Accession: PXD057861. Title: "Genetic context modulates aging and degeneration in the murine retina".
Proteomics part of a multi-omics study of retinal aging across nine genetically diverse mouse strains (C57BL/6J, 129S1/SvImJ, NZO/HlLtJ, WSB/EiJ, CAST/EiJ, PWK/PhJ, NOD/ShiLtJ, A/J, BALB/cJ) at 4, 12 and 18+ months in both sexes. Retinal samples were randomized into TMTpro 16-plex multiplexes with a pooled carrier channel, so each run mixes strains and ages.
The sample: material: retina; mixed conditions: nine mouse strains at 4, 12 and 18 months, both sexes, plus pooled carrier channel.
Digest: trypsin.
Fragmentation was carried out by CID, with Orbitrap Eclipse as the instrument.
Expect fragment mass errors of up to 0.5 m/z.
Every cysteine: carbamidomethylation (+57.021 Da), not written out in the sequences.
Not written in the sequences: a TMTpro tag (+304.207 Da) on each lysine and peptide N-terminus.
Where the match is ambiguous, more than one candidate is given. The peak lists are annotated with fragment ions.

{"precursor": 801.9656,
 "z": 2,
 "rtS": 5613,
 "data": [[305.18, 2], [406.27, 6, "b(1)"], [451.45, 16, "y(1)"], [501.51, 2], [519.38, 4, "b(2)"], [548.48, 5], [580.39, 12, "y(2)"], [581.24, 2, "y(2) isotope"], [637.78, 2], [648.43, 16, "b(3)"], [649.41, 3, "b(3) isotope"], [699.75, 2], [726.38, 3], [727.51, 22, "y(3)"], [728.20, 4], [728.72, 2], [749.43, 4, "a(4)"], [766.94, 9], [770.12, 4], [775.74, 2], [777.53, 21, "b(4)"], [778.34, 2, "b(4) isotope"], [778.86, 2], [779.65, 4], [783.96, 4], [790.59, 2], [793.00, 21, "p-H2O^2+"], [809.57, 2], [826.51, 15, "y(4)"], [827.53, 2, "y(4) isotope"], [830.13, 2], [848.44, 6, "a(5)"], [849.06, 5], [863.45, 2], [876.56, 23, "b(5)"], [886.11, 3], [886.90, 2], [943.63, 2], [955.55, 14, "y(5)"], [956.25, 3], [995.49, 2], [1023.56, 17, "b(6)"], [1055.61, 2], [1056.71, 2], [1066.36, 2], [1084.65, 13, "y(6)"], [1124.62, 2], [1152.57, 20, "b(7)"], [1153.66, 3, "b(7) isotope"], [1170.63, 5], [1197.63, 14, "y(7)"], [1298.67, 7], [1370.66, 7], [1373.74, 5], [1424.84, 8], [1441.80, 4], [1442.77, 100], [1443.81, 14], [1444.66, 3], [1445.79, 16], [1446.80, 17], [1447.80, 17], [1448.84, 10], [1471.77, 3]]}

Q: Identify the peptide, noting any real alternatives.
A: TLEEVFEK (prob. 99%)

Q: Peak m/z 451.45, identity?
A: m/z 451.45, ion y(1), the last residue (K), charge 1+.

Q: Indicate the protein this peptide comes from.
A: Nucleolin (Ncl, P09405), residues 502 to 509.

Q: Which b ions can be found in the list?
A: b1, b2, b3, b4, b5, b6 and b7.

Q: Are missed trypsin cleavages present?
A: No.